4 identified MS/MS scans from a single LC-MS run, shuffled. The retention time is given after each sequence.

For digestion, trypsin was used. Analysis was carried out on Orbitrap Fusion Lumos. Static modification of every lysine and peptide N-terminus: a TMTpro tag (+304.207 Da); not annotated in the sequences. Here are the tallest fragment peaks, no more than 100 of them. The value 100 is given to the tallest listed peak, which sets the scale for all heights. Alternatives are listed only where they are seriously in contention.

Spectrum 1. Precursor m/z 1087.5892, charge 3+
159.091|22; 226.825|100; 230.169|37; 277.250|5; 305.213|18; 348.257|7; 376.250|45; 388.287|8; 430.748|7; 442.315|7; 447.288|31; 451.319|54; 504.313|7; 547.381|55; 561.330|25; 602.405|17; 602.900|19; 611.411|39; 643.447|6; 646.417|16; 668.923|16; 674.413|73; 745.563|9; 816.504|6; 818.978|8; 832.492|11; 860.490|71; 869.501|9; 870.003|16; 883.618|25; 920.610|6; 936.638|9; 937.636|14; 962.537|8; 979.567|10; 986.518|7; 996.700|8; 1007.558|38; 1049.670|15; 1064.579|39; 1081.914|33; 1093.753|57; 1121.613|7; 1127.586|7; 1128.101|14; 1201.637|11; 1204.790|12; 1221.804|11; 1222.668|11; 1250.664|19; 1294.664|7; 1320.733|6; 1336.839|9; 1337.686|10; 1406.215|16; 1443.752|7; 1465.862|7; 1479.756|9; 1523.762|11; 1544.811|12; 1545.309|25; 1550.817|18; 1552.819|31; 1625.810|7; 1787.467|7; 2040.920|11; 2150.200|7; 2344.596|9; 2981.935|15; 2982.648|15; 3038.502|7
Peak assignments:
  451.319 y1
  883.618 y2
  442.315 y2(2+)
  996.700 y3
  1093.753 y4
  547.381 y4(2+)
  1221.804 y5
  611.411 y5(2+)
  1336.839 y6
  668.923 y6(2+)
  818.978 y9(2+)
  869.501 y10(2+)
  962.537 y12(2+)
  1127.586 y15(2+)
  376.250 b1
  447.288 b2
  504.313 b3
  561.330 b4
  674.413 b5
  860.490 b6
  1007.558 b7
  1064.579 b8
  1250.664 b9
  1337.686 b10
  1523.762 b12
  1204.790 y5-17
  602.900 y5-17(2+)
  348.257 a1
  646.417 a5
  832.492 a6
  979.567 a7
  1222.668 a9
  1081.914 p-17(3+)
  643.447 internal PLK
  159.091 imm W
  305.213 cleaved tag
  870.003 y10(2+) iso1
What it could be: {"AAGGLWFGWSGETGNEDQPLKK": "high, 99%"}
tR = 83.2 min

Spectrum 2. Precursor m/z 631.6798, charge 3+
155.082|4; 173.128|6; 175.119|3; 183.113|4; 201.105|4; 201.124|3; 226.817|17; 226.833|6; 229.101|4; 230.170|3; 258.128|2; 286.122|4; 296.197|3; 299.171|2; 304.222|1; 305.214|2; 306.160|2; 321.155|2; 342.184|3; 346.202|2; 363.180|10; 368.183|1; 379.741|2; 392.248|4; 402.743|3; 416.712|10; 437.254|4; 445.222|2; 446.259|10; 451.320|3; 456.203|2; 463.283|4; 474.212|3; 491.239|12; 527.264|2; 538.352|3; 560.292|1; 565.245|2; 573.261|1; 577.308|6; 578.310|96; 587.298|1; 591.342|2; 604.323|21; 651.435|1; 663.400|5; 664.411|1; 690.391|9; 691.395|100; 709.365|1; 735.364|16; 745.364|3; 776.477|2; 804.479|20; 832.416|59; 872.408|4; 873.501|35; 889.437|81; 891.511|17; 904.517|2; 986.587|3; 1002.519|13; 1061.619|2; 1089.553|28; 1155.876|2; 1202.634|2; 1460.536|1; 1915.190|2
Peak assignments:
  175.119 y1
  306.160 y2
  363.180 y3
  491.239 y4
  604.323 y5
  735.364 y6
  368.183 y6(2+)
  832.416 y7
  416.712 y7(2+)
  889.437 y8
  445.222 y8(2+)
  1002.519 y9
  1089.553 y10
  1202.634 y11
  392.248 b1
  463.283 b2
  578.310 b3
  691.395 b4
  804.479 b5
  891.511 b6
  1061.619 b8
  474.212 y4-17
  587.298 y5-17
  872.408 y8-17
  873.501 b6-18
  986.587 b7-18
  663.400 a4
  155.082 internal GP
  173.128 internal IS-28
  183.113 internal IS-18
  201.105 internal PM-28
  201.124 internal IS
  229.101 internal PM
  286.122 internal GPM
  299.171 internal LQG
  342.184 internal PML
  527.264 internal PMLQG
  305.214 cleaved tag
What it could be: {"SADLISIGPMLQGMR": "high, 99%"}
tR = 85.9 min

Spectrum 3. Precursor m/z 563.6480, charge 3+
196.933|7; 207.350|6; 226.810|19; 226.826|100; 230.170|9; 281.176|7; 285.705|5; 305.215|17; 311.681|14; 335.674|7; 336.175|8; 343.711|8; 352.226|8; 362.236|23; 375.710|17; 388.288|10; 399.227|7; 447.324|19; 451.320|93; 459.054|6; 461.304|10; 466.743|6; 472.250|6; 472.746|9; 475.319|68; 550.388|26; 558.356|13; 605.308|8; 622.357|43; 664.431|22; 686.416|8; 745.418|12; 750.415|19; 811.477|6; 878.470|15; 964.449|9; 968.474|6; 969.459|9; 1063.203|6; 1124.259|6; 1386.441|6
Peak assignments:
  451.320 y1
  550.388 y2
  664.431 y3
  362.236 b1
  475.319 b2
  622.357 b3
  750.415 b4
  878.470 b5
  558.356 b3-64
  686.416 b4-64
  447.324 a2
  305.215 cleaved tag
What it could be: {"GIM[+15.9949]QQM[+15.9949]NVK": "high, 99%"}
tR = 41.8 min

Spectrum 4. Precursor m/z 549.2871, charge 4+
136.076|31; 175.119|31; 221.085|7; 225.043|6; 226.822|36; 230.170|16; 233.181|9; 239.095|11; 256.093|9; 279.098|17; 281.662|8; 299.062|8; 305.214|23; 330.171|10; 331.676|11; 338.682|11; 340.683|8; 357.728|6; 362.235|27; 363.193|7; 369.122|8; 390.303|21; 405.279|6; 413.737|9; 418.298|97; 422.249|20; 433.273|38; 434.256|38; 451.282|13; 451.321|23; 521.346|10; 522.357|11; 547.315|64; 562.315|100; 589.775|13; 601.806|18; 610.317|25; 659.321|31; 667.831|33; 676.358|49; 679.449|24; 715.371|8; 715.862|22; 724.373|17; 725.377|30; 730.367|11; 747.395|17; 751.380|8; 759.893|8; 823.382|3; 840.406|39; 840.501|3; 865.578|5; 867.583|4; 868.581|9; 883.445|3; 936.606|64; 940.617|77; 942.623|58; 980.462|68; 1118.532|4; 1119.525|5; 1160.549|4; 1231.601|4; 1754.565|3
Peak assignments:
  175.119 y1
  357.728 y5(2+)
  422.249 y6(2+)
  610.317 y9(2+)
  667.831 y10(2+)
  724.373 y11(2+)
  759.893 y12(2+)
  362.235 b1
  433.273 b2
  547.315 b3
  676.358 b4
  747.395 b5
  413.737 y6-17(2+)
  601.806 y9-17(2+)
  715.371 y11-18(2+)
  715.862 y11-17(2+)
  751.380 y12-17(2+)
  730.367 b5-17
  405.279 a2
  305.214 cleaved tag
What it could be: {"GANEAIDFNDELRNRR": "high, 99%"}
tR = 51.6 min